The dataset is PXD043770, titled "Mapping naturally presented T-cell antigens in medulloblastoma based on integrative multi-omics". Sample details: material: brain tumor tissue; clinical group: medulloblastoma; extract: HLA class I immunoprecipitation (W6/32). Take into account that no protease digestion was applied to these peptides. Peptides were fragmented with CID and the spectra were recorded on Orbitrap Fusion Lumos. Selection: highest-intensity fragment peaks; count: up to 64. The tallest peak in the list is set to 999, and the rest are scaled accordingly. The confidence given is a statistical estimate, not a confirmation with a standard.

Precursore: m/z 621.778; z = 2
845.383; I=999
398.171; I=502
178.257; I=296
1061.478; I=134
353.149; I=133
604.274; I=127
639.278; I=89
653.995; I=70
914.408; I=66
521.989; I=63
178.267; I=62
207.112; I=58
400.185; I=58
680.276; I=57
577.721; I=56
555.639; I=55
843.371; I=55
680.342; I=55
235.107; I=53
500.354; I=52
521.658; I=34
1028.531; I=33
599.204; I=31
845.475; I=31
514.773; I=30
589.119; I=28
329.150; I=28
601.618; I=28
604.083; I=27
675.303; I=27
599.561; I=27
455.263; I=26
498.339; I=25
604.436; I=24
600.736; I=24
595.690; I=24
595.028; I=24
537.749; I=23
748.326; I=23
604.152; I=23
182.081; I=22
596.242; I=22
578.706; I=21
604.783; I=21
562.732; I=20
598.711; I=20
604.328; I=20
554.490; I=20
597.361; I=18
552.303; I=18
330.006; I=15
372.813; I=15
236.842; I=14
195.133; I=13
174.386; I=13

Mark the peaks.
182.081 y1 | 207.112 a2 | 235.107 b2 | 329.150 y2 | 398.171 b3 | 400.185 y3 | 604.274 y5 | 639.278 b6 | 748.326 y7 | 843.371 b8 | 845.383 y8 | 914.408 b9 | 1061.478 b10

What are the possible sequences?
SFYPGSGFAFY
Reliability: 0.99
Other possibilities: none in contention

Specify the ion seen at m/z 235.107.
Assignment for m/z 235.107: b2, i.e. the first 2 residues (SF), charge 1+.

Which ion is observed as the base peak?
What appears at m/z 845.383 is y8, namely the last 8 residues (PGSGFAFY), charge 1+.

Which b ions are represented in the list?
b2, b3, b6, b8, b9 and b10.

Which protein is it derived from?
Growth arrest-specific protein 6 (GAS6, Q14393), residues 478 to 488.